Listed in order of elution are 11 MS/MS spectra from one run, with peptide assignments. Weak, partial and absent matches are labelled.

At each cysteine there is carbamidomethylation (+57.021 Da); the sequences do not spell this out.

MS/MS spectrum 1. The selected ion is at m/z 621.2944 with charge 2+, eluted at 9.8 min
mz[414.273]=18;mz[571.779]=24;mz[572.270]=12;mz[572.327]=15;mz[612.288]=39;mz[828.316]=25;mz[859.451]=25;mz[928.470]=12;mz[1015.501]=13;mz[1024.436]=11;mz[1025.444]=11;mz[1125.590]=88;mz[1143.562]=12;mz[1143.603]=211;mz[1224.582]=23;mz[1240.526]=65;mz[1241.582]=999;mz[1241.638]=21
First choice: KSS[Phospho]GTGTEPVAK (0.50); alternatively KS[Phospho]SGTGTEPVAK (0.30); alternatively anything else (0.20)
The fragments leave the site open.
Identified fragments (best match): 414.273 (y4) | 612.288 (precursor-H2O²⁺) | 828.316 (b8) | 859.451 (y9) | 928.470 (y10-H3PO4) | 1015.501 (y11-H3PO4) | 1024.436 (b10) | 1025.444 (b10 13C) | 1241.582 (precursor)

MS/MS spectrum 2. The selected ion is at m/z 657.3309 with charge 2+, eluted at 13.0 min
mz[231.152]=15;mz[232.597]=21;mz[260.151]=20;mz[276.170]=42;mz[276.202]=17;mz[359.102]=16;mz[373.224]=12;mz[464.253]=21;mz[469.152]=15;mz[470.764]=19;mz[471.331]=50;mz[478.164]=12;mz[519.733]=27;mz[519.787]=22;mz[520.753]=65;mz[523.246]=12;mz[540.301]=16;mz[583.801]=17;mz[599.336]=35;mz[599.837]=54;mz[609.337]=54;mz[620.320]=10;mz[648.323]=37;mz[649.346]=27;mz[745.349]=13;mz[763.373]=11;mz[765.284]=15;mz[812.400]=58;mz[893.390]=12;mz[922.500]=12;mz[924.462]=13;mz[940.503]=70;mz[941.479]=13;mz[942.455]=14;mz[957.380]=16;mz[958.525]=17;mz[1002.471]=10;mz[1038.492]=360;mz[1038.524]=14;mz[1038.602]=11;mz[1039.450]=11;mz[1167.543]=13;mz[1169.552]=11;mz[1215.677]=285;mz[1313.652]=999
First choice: FKPESSS[Phospho]PVKK (0.90); alternatively FKPES[Phospho]SSPVKK (0.05); alternatively FKPESS[Phospho]SPVKK (0.05)
The fragments leave the site open.
Matched intensity: 66% | Order not shown by the fragments: S5-S7, P8-V9
Identified fragments (best match): 276.170 (b2) | 373.224 (b3) | 470.764 (y9-H3PO4²⁺) | 471.331 (y4) | 583.801 (y10²⁺) | 620.320 (y5-H2O) | 648.323 (precursor-H2O²⁺) | 745.349 (b7-H3PO4) | 812.400 (y7) | 940.503 (y9-H3PO4) | 941.479 (b9-H3PO4) | 1038.492 (y9) | 1039.450 (b9) | 1167.543 (b10) | 1313.652 (precursor)

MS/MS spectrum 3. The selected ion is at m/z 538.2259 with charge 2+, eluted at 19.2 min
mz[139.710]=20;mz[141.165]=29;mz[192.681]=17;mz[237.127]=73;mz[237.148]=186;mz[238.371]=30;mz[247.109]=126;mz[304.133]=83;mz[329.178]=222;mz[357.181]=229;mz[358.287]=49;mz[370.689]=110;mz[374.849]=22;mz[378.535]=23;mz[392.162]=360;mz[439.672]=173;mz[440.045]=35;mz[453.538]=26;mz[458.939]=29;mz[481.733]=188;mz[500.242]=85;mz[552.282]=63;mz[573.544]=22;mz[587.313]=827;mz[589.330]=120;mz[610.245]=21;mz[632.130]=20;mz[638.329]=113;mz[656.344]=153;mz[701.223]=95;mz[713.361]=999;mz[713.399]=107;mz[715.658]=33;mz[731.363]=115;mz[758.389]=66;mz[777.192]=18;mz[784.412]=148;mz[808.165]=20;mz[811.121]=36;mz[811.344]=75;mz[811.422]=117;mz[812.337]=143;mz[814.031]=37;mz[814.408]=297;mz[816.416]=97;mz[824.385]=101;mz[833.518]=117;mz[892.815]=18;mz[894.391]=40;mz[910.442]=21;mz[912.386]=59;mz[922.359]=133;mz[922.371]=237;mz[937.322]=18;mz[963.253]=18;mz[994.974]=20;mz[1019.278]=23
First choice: YTGS[Phospho]PDSLR (0.99)
Matched intensity: 45% | Order not shown by the fragments: G3-S4, P5-D6, S7-R9
Identified fragments: 237.127 (a2) | 247.109 (b2-H2O) | 304.133 (b3-H2O) | 357.181 (y7-H3PO4²⁺) | 587.313 (y5) | 656.344 (y6-H3PO4) | 701.223 (b6) | 713.361 (y7-H3PO4) | 811.344 (y7) | 814.408 (y8-H3PO4) | 912.386 (y8)

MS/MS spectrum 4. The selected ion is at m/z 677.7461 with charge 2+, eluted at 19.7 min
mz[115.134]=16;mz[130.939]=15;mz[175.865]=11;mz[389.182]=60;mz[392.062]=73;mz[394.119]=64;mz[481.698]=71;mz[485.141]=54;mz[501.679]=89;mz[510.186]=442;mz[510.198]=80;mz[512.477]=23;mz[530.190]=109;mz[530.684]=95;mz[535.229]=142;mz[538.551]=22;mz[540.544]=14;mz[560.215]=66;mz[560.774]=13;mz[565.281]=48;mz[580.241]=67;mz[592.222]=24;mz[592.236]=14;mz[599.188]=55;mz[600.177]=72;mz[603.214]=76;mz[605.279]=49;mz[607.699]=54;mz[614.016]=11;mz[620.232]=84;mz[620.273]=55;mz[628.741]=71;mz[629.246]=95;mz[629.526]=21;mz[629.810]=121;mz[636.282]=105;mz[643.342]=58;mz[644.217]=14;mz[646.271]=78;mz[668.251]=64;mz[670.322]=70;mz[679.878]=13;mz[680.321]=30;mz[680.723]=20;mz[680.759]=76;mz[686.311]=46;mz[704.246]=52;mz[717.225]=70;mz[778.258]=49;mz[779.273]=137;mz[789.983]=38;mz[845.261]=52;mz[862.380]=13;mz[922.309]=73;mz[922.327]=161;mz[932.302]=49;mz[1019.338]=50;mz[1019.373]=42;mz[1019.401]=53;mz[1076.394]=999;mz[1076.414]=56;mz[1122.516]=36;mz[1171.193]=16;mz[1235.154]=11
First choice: DYGPGSY[Phospho]GGMDR (0.99)
Matched intensity: 47% | Order not shown by the fragments: G5-S6, G8-R12
Identified fragments: 485.141 (int PGSY[Phospho]) | 501.679 (y9-NH3²⁺) | 510.186 (y9²⁺) | 530.190 (y10-NH3²⁺) | 535.229 (y5) | 599.188 (int PGSY[Phospho]GG) | 620.232 (y11²⁺) | 628.741 (precursor-H3PO4²⁺) | 629.246 (precursor-H3PO4²⁺ 13C) | 778.258 (y6) | 922.309 (y8) | 1019.373 (y9) | 1076.394 (y10)

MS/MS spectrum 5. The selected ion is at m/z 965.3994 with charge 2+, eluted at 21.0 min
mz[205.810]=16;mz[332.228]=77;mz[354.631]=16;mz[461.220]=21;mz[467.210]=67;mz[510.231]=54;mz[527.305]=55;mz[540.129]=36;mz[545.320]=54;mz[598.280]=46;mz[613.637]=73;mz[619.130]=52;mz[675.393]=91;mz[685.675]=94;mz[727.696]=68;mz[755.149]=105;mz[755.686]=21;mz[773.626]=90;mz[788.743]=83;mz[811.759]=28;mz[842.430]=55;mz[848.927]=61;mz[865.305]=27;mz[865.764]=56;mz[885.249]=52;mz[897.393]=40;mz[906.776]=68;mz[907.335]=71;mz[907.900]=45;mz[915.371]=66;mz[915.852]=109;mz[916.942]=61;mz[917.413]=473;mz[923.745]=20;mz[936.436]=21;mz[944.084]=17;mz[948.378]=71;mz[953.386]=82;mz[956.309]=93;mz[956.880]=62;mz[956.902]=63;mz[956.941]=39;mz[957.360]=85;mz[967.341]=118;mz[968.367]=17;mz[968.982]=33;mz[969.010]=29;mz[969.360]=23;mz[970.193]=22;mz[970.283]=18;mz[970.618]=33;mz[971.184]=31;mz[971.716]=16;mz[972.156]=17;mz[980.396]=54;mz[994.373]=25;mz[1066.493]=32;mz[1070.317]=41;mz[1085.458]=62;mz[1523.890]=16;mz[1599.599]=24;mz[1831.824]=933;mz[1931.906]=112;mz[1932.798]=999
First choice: GAGQQQS[Phospho]QEMMEVDRR (0.90)
Matched intensity: 4% | Order not shown by the fragments: G1-E9, M10-E12, V13-D14
Identified fragments: 527.305 (y4-H2O) | 545.320 (y4) | 936.436 (y7) | 956.880 (precursor-NH3²⁺) | 994.373 (b9) | 1599.599 (b14)

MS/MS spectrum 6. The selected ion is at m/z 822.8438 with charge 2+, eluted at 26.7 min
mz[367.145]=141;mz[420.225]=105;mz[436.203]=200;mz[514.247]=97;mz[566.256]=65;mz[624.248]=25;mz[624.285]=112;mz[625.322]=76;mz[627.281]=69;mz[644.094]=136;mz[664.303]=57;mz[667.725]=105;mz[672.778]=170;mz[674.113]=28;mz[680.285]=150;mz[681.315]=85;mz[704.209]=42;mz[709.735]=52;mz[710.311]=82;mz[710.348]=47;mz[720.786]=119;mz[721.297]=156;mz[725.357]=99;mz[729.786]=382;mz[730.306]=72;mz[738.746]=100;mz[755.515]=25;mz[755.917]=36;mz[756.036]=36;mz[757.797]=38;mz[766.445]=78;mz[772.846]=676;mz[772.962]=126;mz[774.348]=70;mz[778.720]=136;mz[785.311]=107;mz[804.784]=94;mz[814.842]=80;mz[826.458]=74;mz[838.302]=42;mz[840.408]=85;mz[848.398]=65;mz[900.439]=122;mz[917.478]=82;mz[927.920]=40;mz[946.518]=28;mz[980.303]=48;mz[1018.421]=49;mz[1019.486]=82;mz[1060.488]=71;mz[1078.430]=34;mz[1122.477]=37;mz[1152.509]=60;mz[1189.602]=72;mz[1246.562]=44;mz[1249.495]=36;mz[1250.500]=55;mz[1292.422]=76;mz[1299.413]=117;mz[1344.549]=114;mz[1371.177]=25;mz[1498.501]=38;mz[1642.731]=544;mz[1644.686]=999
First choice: SVNPNDTCLAS[Phospho]CVK (0.80); alternatively SVNPNDT[Phospho]CLASCVK (0.10)
The fragments leave the site open.
Identified fragments (best match): 624.248 (y10²⁺) | 627.281 (b6) | 672.778 (y11²⁺) | 710.311 (b7-H2O) | 720.786 (y12-H2O²⁺) | 1018.421 (y8) | 1246.562 (y11-H3PO4) | 1344.549 (y11) | 1644.686 (precursor)

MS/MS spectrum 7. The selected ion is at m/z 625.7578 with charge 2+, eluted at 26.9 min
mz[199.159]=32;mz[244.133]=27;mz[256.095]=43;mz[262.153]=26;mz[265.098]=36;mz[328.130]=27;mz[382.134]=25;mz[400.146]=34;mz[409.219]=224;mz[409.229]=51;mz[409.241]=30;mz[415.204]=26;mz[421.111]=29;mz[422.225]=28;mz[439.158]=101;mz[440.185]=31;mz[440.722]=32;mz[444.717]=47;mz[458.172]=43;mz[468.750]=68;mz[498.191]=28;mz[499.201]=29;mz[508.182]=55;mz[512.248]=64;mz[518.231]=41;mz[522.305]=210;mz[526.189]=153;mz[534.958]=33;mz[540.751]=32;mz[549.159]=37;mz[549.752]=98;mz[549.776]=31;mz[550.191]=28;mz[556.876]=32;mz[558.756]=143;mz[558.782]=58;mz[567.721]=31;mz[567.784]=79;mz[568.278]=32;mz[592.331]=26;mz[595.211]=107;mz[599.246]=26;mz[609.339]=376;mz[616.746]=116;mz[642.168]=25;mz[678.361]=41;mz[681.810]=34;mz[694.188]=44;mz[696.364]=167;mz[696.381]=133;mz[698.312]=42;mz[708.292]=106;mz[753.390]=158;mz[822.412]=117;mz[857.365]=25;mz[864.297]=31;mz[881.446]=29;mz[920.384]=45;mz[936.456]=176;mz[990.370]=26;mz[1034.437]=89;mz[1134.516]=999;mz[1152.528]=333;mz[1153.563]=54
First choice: ESGGS[Phospho]GSSLFSR (0.99)
Matched intensity: 35% | Order not shown by the fragments: E1-S2, S11-R12
Identified fragments: 256.095 (b3-H2O) | 262.153 (y2) | 400.146 (b5-H3PO4) | 409.219 (y3) | 512.248 (y11-H3PO4²⁺) | 522.305 (y4) | 609.339 (y5) | 616.746 (precursor-H2O²⁺) | 642.168 (b7) | 678.361 (y6-H2O) | 696.364 (y6) | 753.390 (y7) | 822.412 (y8-H3PO4) | 920.384 (y8) | 936.456 (y10-H3PO4) | 1034.437 (y10)

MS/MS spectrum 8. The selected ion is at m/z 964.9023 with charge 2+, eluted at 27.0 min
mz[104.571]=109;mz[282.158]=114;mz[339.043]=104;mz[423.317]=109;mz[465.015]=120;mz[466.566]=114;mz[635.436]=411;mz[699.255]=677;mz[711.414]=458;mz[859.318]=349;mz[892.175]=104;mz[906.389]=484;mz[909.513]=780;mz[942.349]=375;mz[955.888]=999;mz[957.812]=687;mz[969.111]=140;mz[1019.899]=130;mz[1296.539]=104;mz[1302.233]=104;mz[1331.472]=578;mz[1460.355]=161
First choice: RQLAELETEDGM[Oxidation]QES[Phospho]P (0.50); alternatively RQLAELET[Phospho]EDGM[Oxidation]QESP (0.10); alternatively anything else (0.40)
The fragments leave the site open.
Identified fragments (best match): 711.414 (b6) | 955.888 (precursor-H2O²⁺) | 1331.472 (y11)

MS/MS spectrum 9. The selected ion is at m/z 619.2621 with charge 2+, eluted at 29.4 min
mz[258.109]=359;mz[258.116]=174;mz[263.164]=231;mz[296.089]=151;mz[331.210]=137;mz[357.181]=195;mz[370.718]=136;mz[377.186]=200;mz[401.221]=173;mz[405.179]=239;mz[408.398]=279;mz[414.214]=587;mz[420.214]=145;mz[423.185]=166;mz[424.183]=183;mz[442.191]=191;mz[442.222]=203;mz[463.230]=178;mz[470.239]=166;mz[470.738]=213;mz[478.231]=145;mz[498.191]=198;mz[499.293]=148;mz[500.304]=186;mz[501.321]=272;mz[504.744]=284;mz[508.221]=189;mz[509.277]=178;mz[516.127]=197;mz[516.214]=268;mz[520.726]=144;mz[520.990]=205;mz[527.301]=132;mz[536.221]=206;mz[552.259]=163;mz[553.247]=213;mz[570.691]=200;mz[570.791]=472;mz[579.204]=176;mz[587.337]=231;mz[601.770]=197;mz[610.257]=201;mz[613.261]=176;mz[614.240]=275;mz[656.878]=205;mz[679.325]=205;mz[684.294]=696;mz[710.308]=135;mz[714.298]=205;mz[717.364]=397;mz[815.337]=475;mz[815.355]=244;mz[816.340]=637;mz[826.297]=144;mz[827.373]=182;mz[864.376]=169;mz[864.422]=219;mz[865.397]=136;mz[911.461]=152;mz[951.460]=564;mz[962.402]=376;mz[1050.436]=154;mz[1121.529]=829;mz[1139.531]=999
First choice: STSFMSVSPS[Phospho]K (0.55); alternatively STSFMSVS[Phospho]PSK (0.45)
The fragments leave the site open.
Identified fragments (best match): 258.109 (b3-H2O) | 405.179 (b4-H2O) | 423.185 (b4) | 498.191 (y4) | 499.293 (y5-H3PO4) | 516.214 (y9-H2O²⁺) | 536.221 (b5-H2O) | 610.257 (precursor-H2O²⁺) | 684.294 (y6) | 717.364 (y7-H3PO4) | 815.337 (y7) | 827.373 (b8) | 864.422 (y8-H3PO4) | 951.460 (y9-H3PO4) | 962.402 (y8)

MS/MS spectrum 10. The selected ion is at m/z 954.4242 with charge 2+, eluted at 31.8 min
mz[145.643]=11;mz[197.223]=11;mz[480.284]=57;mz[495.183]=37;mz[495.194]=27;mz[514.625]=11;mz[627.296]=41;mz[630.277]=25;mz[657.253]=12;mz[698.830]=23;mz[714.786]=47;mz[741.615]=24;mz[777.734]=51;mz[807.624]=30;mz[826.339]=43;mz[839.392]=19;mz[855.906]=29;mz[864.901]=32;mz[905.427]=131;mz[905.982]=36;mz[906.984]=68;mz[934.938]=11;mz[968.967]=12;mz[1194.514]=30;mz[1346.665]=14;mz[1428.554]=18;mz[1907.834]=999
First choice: VVES[Phospho]PDFSKDEDYLGK (0.45); alternatively VVESPDFS[Phospho]KDEDYLGK (0.45)
The fragments leave the site open.
Identified fragments (best match): 480.284 (y4) | 495.183 (b4) | 698.830 (y12-NH3²⁺) | 714.786 (b12²⁺) | 839.392 (y7) | 855.906 (y15-H3PO4²⁺) | 905.427 (precursor-H3PO4²⁺) | 1428.554 (b12) | 1907.834 (precursor)

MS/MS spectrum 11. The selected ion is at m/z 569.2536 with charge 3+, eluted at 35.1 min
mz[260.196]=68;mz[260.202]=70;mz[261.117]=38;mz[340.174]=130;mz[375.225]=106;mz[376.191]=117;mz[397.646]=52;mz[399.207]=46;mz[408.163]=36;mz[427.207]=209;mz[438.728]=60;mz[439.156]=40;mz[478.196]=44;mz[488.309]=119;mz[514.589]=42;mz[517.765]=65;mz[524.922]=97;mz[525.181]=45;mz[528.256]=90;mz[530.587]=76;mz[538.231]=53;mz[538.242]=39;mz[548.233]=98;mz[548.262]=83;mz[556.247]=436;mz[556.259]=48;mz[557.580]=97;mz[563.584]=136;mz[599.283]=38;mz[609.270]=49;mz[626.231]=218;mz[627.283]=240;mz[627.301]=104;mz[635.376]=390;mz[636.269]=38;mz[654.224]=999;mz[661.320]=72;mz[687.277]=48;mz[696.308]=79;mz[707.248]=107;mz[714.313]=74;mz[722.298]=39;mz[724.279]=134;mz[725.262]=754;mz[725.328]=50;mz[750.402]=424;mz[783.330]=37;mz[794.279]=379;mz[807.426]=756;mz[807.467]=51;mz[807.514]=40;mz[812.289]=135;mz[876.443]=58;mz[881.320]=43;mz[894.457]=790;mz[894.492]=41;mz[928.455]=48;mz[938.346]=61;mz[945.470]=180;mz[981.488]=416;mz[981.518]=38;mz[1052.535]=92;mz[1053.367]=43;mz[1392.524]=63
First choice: RNS[Phospho]SEASSGDFLDLK (0.85); alternatively RNSS[Phospho]EASSGDFLDLK (0.15)
The fragments leave the site open.
Matched intensity: 77% | Order not shown by the fragments: R1-S4, L14-K15
Identified fragments (best match): 260.196 (y2) | 340.174 (b3-H3PO4) | 375.225 (y3) | 397.646 (b7-H2O²⁺) | 427.207 (b4-H3PO4) | 438.728 (y8-H2O²⁺) | 488.309 (y4) | 517.765 (y10-H2O²⁺) | 525.181 (b4) | 556.247 (b5-H3PO4) | 563.584 (precursor-NH3³⁺) | 626.231 (a5) | 627.283 (b6-H3PO4) | 635.376 (y5) | 654.224 (b5) | 707.248 (b6-H2O) | 714.313 (b7-H3PO4) | 725.262 (b6) | 750.402 (y6) | 794.279 (b7-H2O) | 807.426 (y7) | 812.289 (b7) | 876.443 (y8-H2O) | 881.320 (b8-H2O) | 894.457 (y8) | 938.346 (b9-H2O) | 981.488 (y9) | 1052.535 (y10) | 1053.367 (b10-H2O)

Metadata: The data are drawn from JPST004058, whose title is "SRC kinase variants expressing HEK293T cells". Species of origin: Homo sapiens. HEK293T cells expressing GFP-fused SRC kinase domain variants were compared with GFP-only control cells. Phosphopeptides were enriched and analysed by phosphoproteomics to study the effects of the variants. Conditions of this sample: strain: HEK293T; material: cell lysate; extract: TiO2 phosphopeptide enrichment. Proteolytic enzyme: trypsin.